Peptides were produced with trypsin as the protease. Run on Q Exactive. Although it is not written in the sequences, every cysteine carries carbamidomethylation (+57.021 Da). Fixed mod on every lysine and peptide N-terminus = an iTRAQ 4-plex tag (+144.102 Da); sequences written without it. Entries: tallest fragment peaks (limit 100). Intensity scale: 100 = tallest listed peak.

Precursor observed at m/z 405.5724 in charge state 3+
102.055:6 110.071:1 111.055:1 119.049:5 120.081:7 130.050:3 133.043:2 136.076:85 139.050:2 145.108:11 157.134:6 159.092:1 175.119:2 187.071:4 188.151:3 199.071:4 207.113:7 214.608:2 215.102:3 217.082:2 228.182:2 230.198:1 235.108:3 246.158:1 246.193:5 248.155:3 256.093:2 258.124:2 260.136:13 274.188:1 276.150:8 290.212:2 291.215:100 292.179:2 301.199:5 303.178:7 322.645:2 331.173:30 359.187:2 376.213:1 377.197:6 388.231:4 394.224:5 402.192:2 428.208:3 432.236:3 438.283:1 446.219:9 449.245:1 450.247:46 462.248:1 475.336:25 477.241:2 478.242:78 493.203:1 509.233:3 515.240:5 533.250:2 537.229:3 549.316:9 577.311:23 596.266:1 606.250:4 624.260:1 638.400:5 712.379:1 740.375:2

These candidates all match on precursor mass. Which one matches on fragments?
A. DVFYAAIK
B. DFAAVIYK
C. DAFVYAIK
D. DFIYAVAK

DAFVYAIK, choice C. b and y ion matches: 4 for A, 3 for B, 8 for C and 2 for D.

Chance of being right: 99%
Peak annotations: 291.215 y1+, 475.336 y3+, 638.400 y4+, 260.136 b1+, 331.173 b2+, 478.242 b3+, 577.311 b4+, 740.375 b5+, 274.188 y1-NH3+, 303.178 a2+, 450.247 a3+, 549.316 a4+, 712.379 a5+, 207.113 int YA-CO, 235.108 int YA, 120.081 immonium F, 136.076 immonium Y, 145.108 intact tag